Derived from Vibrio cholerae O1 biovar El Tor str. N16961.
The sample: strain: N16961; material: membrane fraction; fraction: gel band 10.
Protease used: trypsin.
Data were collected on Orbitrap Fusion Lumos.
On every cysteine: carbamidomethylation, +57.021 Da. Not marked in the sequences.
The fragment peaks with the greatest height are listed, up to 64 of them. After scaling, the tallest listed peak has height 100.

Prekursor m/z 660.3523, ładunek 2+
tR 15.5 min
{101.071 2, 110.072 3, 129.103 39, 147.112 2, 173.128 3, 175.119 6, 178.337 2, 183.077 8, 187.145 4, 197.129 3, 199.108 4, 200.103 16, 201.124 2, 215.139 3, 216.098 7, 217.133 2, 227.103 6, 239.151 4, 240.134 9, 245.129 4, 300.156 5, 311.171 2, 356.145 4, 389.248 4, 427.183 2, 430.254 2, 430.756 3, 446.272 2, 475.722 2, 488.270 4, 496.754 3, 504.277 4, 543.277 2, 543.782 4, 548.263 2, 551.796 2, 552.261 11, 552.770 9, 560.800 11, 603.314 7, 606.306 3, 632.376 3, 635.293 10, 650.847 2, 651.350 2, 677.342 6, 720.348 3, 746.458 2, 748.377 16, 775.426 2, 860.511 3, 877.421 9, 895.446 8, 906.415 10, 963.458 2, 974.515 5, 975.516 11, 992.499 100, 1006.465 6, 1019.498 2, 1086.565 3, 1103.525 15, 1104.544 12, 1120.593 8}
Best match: AQKPFISVNCR (prob. 0.90)
Modifications: only the fixed ones; Elemental formula: C57H94N18O16S; Calculated mass: 1318.6816 Da; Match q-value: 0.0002; Residues the ladder does not order: A1-Q2, V8-C10
Fragment assignments:
mz,ion
175.119,y1
548.263,y4
635.293,y5
748.377,y6
895.446,y7
992.499,y8
496.754,y8(2+)
1120.593,y9
560.800,y9(2+)
200.103,b2
551.796,y9-H2O(2+)
183.077,b2-NH3
311.171,b3-NH3
651.350,parent-H2O(2+)
173.128,int(IS-CO)
201.124,int(IS)
217.133,int(PF-CO)
245.129,int(PF)
101.071,imm. Q